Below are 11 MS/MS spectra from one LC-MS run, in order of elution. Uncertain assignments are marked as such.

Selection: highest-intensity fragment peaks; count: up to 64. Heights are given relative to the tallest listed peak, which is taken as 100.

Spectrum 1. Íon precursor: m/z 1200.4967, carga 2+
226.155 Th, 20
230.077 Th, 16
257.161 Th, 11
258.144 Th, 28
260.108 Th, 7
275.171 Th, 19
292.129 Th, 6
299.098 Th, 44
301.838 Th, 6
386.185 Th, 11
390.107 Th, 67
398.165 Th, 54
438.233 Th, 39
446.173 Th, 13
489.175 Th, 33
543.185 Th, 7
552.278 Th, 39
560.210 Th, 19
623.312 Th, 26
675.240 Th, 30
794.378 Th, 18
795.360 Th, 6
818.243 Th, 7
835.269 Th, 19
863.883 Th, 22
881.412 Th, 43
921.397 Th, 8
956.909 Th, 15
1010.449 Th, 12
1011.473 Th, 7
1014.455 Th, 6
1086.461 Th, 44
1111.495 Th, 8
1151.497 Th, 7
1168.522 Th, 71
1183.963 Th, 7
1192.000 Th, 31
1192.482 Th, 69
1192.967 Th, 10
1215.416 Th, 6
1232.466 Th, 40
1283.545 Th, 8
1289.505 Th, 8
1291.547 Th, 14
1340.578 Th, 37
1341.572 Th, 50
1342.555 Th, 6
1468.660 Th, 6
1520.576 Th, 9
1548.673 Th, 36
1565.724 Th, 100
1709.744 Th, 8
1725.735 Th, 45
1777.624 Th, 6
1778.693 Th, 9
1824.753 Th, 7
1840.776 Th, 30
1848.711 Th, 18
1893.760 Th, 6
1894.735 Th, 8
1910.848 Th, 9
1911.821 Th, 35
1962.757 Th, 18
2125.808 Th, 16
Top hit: NDC[Carbamidomethyl]VADC[Carbamidomethyl]PKGDGTESGNANYQK, 99%
Modifications: carbamidomethylation on C3 and carbamidomethylation on C7; Theoretical neutral mass: 2398.9754 Da; Matched intensity: 71%; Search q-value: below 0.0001
Peak labels:
m/z 226.155: PK internal
m/z 230.077: b2
m/z 257.161: y2-H2O
m/z 258.144: y2-NH3
m/z 260.108: C[Carbamidomethyl]V internal
m/z 275.171: y2
m/z 292.129: YQ internal
m/z 386.185: C[Carbamidomethyl]PK internal
m/z 390.107: b3
m/z 438.233: y3
m/z 446.173: DC[Carbamidomethyl]VA internal
m/z 489.175: b4
m/z 543.185: b5-NH3
m/z 552.278: y4
m/z 560.210: b5
m/z 623.312: y5
m/z 675.240: b6
m/z 794.378: y7
m/z 818.243: b7-NH3
m/z 835.269: b7
m/z 881.412: y8
m/z 1010.449: y9
m/z 1111.495: y10
m/z 1151.497: y11-NH3
m/z 1168.522: y11
m/z 1232.466: b11
m/z 1283.545: y12
m/z 1289.505: b12
m/z 1340.578: y13
m/z 1341.572: y13 iso1
m/z 1468.660: y14
m/z 1548.673: y15-NH3
m/z 1565.724: y15
m/z 1725.735: y16
m/z 1840.776: y17
m/z 1848.711: b18
m/z 1911.821: y18
m/z 1962.757: b19
m/z 2125.808: b20

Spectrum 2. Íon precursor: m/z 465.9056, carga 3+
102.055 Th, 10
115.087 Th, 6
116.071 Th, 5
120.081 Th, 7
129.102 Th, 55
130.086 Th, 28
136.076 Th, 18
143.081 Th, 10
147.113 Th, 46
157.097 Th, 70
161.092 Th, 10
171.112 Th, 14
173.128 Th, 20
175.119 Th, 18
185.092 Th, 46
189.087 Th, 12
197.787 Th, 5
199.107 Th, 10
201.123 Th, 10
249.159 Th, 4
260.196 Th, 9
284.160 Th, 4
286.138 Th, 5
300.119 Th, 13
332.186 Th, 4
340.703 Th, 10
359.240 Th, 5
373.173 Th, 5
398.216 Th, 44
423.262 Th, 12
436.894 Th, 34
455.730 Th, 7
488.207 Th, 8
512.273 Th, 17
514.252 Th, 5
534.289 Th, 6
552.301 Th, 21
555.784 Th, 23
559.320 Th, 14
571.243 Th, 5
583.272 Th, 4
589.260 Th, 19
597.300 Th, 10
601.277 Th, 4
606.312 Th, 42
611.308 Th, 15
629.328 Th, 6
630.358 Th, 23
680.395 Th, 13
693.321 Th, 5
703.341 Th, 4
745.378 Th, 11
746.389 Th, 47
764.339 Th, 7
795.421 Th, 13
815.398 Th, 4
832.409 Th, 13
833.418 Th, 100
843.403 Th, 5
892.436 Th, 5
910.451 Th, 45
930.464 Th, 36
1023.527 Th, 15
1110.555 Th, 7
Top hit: SPTSIDDKEYLK, 99%
Modifications: none; Theoretical neutral mass: 1394.6929 Da; Matched intensity: 64%; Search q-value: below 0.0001
Peak labels:
m/z 102.055: imm(E)
m/z 129.102: y1-H2O
m/z 130.086: y1-NH3
m/z 136.076: imm(Y)
m/z 147.113: y1
m/z 157.097: a2
m/z 161.092: TS-CO internal
m/z 171.112: PT-CO internal
m/z 173.128: SI-CO internal
m/z 185.092: b2
m/z 189.087: TS internal
m/z 199.107: PT internal
m/z 201.123: SI internal
m/z 260.196: y2
m/z 286.138: b3
m/z 332.186: y5-NH3 2+
m/z 340.703: y5 2+
m/z 373.173: b4
m/z 398.216: y6 2+
m/z 423.262: y3
m/z 436.894: y11 3+
m/z 455.730: y7 2+
m/z 512.273: y8 2+
m/z 514.252: PTSID internal
m/z 534.289: y4-H2O
m/z 552.301: y4
m/z 555.784: y9 2+
m/z 583.272: b6-H2O
m/z 597.300: y10-H2O 2+
m/z 601.277: b6
m/z 606.312: y10 2+
m/z 680.395: y5
m/z 795.421: y6
m/z 892.436: y7-H2O
m/z 910.451: y7
m/z 1023.527: y8
m/z 1110.555: y9

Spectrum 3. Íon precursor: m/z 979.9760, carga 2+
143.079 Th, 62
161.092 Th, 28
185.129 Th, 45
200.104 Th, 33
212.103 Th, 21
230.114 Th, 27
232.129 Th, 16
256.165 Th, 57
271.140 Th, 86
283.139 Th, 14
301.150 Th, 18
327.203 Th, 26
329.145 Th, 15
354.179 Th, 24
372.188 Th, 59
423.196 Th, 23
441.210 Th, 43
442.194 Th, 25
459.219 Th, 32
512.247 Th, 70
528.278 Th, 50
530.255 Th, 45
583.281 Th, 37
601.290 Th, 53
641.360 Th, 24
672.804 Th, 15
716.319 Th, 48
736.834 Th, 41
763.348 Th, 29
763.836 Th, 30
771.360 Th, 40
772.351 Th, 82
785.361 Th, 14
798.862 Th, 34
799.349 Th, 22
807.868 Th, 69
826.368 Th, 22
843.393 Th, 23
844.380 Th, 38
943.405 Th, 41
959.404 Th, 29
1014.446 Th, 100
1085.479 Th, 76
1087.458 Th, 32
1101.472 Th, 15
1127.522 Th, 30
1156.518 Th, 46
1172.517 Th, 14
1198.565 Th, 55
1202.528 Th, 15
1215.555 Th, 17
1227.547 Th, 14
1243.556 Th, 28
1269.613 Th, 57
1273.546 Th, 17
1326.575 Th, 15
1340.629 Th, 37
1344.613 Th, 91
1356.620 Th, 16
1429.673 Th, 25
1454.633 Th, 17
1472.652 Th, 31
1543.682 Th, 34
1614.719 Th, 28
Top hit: AAQTSAADQDQKEQAAIAAA, 99%
Modifications: none; Theoretical neutral mass: 1957.9341 Da; Matched intensity: 70%; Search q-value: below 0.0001
Peak labels:
m/z 143.079: b2
m/z 161.092: y2
m/z 185.129: AI internal
m/z 200.104: AQ internal
m/z 212.103: QT-H2O internal
m/z 230.114: QT internal
m/z 232.129: y3
m/z 256.165: AAI internal
m/z 271.140: b3
m/z 283.139: AQT-H2O internal
m/z 301.150: AQT internal
m/z 327.203: y4-H2O
m/z 329.145: EQA internal
m/z 354.179: b4-H2O
m/z 372.188: b4
m/z 441.210: b5-H2O
m/z 442.194: b5-NH3
m/z 459.219: b5
m/z 512.247: b6-H2O
m/z 530.255: b6
m/z 583.281: b7-H2O
m/z 601.290: b7
m/z 672.804: b13 2+
m/z 716.319: b8
m/z 736.834: b14 2+
m/z 763.348: b15-H2O 2+
m/z 763.836: b15-NH3 2+
m/z 772.351: b15 2+
m/z 798.862: b16-H2O 2+
m/z 799.349: b16-NH3 2+
m/z 807.868: b16 2+
m/z 826.368: b9-H2O
m/z 844.380: b9
m/z 959.404: b10
m/z 1087.458: b11
m/z 1215.555: b12
m/z 1326.575: b13-H2O
m/z 1340.629: y13-H2O
m/z 1344.613: b13
m/z 1429.673: y14
m/z 1454.633: b14-H2O
m/z 1472.652: b14
m/z 1543.682: b15
m/z 1614.719: b16

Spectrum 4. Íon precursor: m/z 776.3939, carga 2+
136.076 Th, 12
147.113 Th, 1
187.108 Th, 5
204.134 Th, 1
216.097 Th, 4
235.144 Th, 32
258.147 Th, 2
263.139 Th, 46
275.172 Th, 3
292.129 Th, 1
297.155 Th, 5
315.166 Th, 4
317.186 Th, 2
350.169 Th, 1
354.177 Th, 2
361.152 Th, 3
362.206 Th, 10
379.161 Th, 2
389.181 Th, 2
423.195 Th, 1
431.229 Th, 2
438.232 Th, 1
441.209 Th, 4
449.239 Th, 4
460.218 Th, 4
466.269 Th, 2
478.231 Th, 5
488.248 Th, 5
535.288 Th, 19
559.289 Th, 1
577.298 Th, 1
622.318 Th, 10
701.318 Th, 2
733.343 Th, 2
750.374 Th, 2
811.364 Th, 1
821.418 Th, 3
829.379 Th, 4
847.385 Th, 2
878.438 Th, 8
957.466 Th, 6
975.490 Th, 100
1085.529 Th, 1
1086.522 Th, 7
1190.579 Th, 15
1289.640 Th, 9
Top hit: YVVSQPGAQSPYQK, 99%
Modifications: none; Theoretical neutral mass: 1550.7729 Da; Matched intensity: 90%; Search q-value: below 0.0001
Peak labels:
m/z 136.076: imm(Y)
m/z 147.113: y1
m/z 187.108: VS internal
m/z 216.097: SQ internal
m/z 235.144: a2
m/z 258.147: y2-NH3
m/z 263.139: b2
m/z 275.172: y2
m/z 292.129: YQ internal
m/z 297.155: VSQ-H2O internal
m/z 315.166: VSQ internal
m/z 354.177: QPGA internal
m/z 362.206: b3
m/z 389.181: PYQ internal
m/z 431.229: b4-H2O
m/z 438.232: y3
m/z 441.209: PGAQS internal
m/z 449.239: b4
m/z 488.248: y9 2+
m/z 535.288: y4
m/z 559.289: b5-H2O
m/z 577.298: b5
m/z 622.318: y5
m/z 750.374: y6
m/z 821.418: y7
m/z 878.438: y8
m/z 975.490: y9
m/z 1085.529: y10-H2O
m/z 1086.522: y10-NH3
m/z 1190.579: y11
m/z 1289.640: y12

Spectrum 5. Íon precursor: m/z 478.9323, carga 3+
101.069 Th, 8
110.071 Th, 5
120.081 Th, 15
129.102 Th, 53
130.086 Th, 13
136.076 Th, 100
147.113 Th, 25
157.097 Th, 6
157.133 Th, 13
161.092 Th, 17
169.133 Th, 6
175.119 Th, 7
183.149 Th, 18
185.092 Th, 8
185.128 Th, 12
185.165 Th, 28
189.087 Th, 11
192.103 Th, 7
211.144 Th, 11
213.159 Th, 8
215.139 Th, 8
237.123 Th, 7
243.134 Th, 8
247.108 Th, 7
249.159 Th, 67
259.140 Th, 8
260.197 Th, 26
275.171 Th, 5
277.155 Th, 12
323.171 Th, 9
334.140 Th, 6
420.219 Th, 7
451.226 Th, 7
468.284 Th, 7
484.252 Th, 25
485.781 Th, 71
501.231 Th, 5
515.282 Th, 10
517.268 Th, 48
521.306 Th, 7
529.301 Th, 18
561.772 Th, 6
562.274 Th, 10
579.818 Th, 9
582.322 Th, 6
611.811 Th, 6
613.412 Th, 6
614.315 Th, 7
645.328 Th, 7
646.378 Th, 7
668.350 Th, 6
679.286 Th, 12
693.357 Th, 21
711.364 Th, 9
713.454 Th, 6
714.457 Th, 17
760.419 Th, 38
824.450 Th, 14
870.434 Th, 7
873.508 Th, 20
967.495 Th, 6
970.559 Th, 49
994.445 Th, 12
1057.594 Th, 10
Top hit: unknown

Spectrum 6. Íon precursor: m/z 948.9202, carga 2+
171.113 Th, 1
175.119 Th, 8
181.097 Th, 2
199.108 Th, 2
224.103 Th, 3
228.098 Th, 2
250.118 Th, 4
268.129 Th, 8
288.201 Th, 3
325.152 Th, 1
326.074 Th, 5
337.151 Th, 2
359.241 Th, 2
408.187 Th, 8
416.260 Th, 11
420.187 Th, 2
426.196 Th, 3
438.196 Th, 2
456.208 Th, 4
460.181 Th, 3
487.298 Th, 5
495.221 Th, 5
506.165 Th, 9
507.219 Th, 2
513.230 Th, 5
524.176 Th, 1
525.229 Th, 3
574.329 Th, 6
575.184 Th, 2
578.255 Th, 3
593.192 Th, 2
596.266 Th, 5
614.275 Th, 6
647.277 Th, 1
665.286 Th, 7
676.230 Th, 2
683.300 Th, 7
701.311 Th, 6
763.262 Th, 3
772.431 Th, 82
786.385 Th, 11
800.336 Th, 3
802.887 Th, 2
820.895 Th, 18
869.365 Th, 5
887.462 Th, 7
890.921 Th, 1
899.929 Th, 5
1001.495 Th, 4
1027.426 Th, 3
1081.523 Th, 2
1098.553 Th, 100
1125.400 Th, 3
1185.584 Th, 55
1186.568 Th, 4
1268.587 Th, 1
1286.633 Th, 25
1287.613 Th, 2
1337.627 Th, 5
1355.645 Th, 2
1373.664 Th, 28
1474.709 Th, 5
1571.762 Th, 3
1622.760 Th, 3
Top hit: TGS[Phospho]PTSTSPNDPTSAGAIR, 98%
Modifications: phosphorylation on S3; Theoretical neutral mass: 1895.8262 Da; Matched intensity: 82%; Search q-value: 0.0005
Peak labels:
m/z 171.113: PT-CO internal
m/z 175.119: y1
m/z 181.097: PT-H2O internal
m/z 199.108: PT internal
m/z 228.098: b3-H3PO4
m/z 288.201: y2
m/z 325.152: b4-H3PO4
m/z 326.074: b3
m/z 359.241: y3
m/z 416.260: y4
m/z 426.196: b5-H3PO4
m/z 487.298: y5
m/z 506.165: b5-H2O
m/z 513.230: b6-H3PO4
m/z 524.176: b5
m/z 525.229: PNDPT internal
m/z 574.329: y6
m/z 593.192: b6-H2O
m/z 614.275: b7-H3PO4
m/z 701.311: b8-H3PO4
m/z 772.431: y8
m/z 786.385: y16 2+
m/z 820.895: y17-H3PO4 2+
m/z 887.462: y9
m/z 899.929: precursor-H3PO4 2+
m/z 1001.495: y10
m/z 1027.426: b11-H3PO4
m/z 1081.523: y11-NH3
m/z 1098.553: y11
m/z 1125.400: b11
m/z 1185.584: y12
m/z 1286.633: y13
m/z 1355.645: y14-H2O
m/z 1373.664: y14
m/z 1474.709: y15
m/z 1571.762: y16

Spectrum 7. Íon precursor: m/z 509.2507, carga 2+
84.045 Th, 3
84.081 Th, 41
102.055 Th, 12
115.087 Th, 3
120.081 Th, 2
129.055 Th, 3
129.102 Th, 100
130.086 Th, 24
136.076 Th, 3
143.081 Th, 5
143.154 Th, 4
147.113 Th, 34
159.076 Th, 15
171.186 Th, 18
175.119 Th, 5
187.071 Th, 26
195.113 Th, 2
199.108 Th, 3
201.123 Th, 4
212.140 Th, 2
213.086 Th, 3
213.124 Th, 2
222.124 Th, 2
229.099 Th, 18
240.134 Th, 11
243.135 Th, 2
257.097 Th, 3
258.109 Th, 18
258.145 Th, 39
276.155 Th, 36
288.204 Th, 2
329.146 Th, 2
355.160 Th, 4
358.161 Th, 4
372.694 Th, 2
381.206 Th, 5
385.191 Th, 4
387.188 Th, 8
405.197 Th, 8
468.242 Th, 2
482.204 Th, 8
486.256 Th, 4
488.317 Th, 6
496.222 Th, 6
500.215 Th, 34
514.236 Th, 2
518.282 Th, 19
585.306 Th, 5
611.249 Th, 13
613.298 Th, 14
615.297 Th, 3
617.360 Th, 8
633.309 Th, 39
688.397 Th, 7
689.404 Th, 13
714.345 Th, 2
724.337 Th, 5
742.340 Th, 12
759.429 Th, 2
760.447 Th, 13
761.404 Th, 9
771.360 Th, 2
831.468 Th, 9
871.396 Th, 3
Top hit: C[Pyro-carbamidomethyl]LKDLEEK, 75%
Peak labels:
m/z 84.045: imm(E-H2O)
m/z 84.081: imm(K-NH3)
m/z 102.055: imm(E)
m/z 129.102: y1-H2O
m/z 130.086: y1-NH3
m/z 147.113: y1
m/z 229.099: a2
m/z 243.135: LE internal
m/z 257.097: b2
m/z 258.145: y2-H2O
m/z 276.155: y2
m/z 358.161: DLE internal
m/z 372.694: y6-NH3 2+
m/z 381.206: y6 2+
m/z 385.191: b3
m/z 387.188: y3-H2O
m/z 405.197: y3
m/z 482.204: b4-H2O
m/z 486.256: KDLE internal
m/z 500.215: b4
m/z 518.282: y4
m/z 585.306: a5
m/z 613.298: b5
m/z 615.297: y5-H2O
m/z 633.309: y5
m/z 714.345: a6
m/z 724.337: b6-H2O
m/z 742.340: b6
m/z 761.404: y6
m/z 871.396: b7

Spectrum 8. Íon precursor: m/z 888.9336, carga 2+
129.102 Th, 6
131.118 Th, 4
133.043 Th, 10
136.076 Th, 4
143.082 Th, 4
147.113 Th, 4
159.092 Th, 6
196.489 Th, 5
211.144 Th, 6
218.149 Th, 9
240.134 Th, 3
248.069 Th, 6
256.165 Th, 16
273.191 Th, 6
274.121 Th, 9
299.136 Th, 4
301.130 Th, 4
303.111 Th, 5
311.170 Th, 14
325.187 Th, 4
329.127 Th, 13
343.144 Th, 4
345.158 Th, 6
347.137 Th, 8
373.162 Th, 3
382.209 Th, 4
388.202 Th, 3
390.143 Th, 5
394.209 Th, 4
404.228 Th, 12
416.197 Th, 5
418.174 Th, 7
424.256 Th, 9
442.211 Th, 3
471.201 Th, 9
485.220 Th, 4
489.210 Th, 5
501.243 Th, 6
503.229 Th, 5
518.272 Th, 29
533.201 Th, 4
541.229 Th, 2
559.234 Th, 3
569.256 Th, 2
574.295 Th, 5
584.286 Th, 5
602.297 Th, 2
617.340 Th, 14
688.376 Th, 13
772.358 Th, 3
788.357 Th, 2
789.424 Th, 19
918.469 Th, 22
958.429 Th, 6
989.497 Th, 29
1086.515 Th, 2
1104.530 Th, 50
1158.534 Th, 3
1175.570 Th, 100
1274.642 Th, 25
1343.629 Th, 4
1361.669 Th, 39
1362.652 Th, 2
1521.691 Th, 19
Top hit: AAIC[Carbamidomethyl]SVADAETAVNWAK, 99%
Modifications: carbamidomethylation on C4; Theoretical neutral mass: 1775.8512 Da; Matched intensity: 80%; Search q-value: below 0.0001
Peak labels:
m/z 129.102: y1-H2O
m/z 133.043: imm(C(cam))
m/z 143.082: b2
m/z 147.113: y1
m/z 159.092: imm(W)
m/z 218.149: y2
m/z 248.069: C[Carbamidomethyl]S internal
m/z 256.165: b3
m/z 274.121: IC[Carbamidomethyl] internal
m/z 301.130: NW internal
m/z 329.127: C[Carbamidomethyl]SV-H2O internal
m/z 345.158: AIC[Carbamidomethyl] internal
m/z 347.137: C[Carbamidomethyl]SV internal
m/z 388.202: a4
m/z 404.228: y3
m/z 416.197: b4
m/z 418.174: C[Carbamidomethyl]SVA internal
m/z 485.220: b5-H2O
m/z 501.243: y4-NH3
m/z 503.229: b5
m/z 518.272: y4
m/z 584.286: b6-H2O
m/z 602.297: b6
m/z 617.340: y5
m/z 688.376: y6
m/z 788.357: b8
m/z 789.424: y7
m/z 918.469: y8
m/z 989.497: y9
m/z 1086.515: y10-H2O
m/z 1104.530: y10
m/z 1158.534: y11-NH3
m/z 1175.570: y11
m/z 1274.642: y12
m/z 1361.669: y13
m/z 1521.691: y14

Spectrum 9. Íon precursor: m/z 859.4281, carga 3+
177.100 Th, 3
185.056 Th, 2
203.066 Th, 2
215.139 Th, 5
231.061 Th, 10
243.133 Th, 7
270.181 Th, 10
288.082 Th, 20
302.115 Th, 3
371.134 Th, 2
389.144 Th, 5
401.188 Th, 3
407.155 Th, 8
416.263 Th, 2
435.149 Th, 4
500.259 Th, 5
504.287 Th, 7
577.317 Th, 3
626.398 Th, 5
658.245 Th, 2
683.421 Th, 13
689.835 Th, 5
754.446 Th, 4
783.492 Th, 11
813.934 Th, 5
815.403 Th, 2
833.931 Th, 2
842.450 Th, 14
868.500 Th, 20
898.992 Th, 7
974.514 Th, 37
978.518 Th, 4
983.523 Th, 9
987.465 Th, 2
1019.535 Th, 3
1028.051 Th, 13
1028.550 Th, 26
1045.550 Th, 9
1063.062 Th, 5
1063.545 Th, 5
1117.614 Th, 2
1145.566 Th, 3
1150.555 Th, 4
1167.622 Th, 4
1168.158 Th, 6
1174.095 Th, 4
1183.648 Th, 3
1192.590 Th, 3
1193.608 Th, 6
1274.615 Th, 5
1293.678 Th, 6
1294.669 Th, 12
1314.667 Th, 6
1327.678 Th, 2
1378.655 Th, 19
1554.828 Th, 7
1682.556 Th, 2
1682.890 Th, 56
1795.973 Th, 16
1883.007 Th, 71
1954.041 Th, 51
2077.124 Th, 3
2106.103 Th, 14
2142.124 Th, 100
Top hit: DDGFSTASIGAGR[Methyl]GSSIDNAGPLGAIR, 85%
Modifications: methylation on R13; Theoretical neutral mass: 2575.2627 Da; Matched intensity: 62%; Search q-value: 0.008
Peak labels:
m/z 203.066: a2
m/z 231.061: b2
m/z 288.082: b3
m/z 407.155: a4
m/z 416.263: y4
m/z 435.149: b4
m/z 626.398: y6
m/z 683.421: y7
m/z 868.500: y9
m/z 983.523: y10
m/z 1019.535: y22-NH3 2+
m/z 1028.051: y22 2+
m/z 1028.550: y22 2+ iso1
m/z 1063.062: y23-NH3 2+
m/z 1183.648: y12
m/z 1554.828: y16
m/z 1682.890: y18
m/z 1795.973: y19
m/z 1883.007: y20
m/z 1954.041: y21
m/z 2142.124: y23

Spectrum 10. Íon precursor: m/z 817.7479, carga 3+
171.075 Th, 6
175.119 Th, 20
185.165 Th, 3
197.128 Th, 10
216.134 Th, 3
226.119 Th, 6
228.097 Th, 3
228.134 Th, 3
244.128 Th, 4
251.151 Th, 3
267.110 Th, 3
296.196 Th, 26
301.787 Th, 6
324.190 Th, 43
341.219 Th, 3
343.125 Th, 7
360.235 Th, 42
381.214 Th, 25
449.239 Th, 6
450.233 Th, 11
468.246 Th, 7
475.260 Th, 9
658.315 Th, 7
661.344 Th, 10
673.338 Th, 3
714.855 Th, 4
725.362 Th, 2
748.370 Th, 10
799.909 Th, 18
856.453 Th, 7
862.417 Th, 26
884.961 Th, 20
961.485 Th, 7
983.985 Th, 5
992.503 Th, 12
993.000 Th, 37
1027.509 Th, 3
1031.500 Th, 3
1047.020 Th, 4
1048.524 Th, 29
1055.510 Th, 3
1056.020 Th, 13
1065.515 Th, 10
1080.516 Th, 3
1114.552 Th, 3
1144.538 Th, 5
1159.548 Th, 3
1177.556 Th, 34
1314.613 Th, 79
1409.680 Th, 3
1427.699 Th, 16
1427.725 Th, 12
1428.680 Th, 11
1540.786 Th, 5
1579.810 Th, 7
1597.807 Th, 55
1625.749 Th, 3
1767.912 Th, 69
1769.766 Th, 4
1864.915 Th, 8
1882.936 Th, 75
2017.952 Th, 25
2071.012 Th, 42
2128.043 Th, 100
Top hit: [Glu->pyro-Glu]-ELVGSTDGLGLIHESVNSWDGKR, 70%
Peak labels:
m/z 175.119: y1
m/z 197.128: a2
m/z 226.119: VGS-H2O internal
m/z 228.134: GLG internal
m/z 244.128: VGS internal
m/z 251.151: IH internal
m/z 267.110: HE internal
m/z 296.196: a3
m/z 324.190: b3
m/z 341.219: GLGL internal
m/z 360.235: y3
m/z 381.214: b4
m/z 450.233: b5-H2O
m/z 468.246: b5
m/z 475.260: y4
m/z 661.344: y5
m/z 748.370: y6
m/z 862.417: y7
m/z 961.485: y8
m/z 983.985: y18-NH3 2+
m/z 992.503: y18 2+
m/z 1027.509: y19-NH3 2+
m/z 1031.500: y9-NH3
m/z 1048.524: y9
m/z 1055.510: y20-H2O 2+
m/z 1056.020: y20-NH3 2+
m/z 1159.548: y10-H2O
m/z 1177.556: y10
m/z 1314.613: y11
m/z 1409.680: y12-H2O
m/z 1427.699: y12
m/z 1540.786: y13
m/z 1579.810: y14-H2O
m/z 1597.807: y14
m/z 1767.912: y16
m/z 1864.915: y17-H2O
m/z 1882.936: y17
m/z 2071.012: y19
m/z 2128.043: y20

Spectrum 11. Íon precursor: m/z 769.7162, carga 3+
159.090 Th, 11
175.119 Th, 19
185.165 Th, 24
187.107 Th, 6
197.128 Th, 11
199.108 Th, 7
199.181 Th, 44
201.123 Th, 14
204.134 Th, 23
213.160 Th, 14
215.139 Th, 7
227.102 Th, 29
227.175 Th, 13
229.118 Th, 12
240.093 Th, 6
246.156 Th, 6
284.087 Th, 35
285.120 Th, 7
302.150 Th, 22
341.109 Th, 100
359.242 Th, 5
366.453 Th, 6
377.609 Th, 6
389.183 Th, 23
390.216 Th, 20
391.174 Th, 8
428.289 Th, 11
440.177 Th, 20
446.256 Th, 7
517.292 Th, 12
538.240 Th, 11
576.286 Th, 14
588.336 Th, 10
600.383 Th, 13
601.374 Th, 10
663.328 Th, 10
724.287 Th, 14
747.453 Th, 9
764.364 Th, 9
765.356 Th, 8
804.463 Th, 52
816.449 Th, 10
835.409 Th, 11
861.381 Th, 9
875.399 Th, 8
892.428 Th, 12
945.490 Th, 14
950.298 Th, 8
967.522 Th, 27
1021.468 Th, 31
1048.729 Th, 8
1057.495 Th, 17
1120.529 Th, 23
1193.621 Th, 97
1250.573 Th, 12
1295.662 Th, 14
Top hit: DN[Ammonia-loss]AGVSNTISATPEYGFGALLAR, 70%
Peak labels:
m/z 175.119: y1
m/z 187.107: VS internal
m/z 197.128: TI-H2O internal
m/z 199.108: TP internal
m/z 199.181: LL-CO internal
m/z 201.123: IS internal
m/z 215.139: TI internal
m/z 227.102: PE internal
m/z 227.175: LL internal
m/z 246.156: y2
m/z 284.087: b3
m/z 341.109: b4
m/z 359.242: y3
m/z 440.177: b5
m/z 600.383: y6
m/z 724.287: b8-H2O
m/z 747.453: y7
m/z 804.463: y8
m/z 967.522: y9
m/z 1193.621: y11

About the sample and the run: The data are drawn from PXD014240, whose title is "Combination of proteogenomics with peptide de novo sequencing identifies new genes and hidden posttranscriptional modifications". The sample analysed here came from Sordaria macrospora. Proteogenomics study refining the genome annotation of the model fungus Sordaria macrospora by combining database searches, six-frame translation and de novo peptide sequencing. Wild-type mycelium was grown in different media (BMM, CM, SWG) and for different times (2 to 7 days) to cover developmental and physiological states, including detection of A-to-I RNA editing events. Sample details: strain: R19027 (wild type); genotype: wild type; genome: PRJNA391581; material: mycelium; time: 7 days; medium: BMM liquid medium; method: trypsin digestion, pH 8. Digested with trypsin.